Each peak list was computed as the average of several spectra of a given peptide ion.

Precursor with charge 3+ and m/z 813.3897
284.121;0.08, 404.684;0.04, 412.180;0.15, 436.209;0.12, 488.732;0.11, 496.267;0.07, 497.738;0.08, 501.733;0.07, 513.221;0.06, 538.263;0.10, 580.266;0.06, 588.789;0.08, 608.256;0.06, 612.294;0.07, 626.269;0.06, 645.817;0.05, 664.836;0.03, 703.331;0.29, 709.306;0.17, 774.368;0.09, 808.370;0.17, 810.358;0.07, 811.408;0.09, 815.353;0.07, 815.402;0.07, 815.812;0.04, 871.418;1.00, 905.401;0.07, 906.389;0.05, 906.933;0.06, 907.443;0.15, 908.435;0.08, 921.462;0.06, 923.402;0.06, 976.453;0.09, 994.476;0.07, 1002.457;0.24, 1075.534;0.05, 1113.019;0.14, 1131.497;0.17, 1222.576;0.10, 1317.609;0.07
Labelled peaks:
mz,ion
703.331,y6
774.368,y7
871.418,y8
436.209,y8++
1002.457,y9
501.733,y9++
1131.497,y10
906.933,y17++
626.269,b6
923.402,b9
608.256,b6-H2O
284.121,internal PGE
412.180,internal PGEQ
496.267,internal PAEVV
580.266,internal PGEQPA
Putative peptide: [+42.0106]-ATPGEQPAEVVSVEMPAPDGWTK
Assignment confidence: 90%
Formula: C107H164N26O37S
Matched intensity: 54%
Bonds covered: 7 of 22

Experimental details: Species sampled: Zea mays. Note that fragmentation was by CID.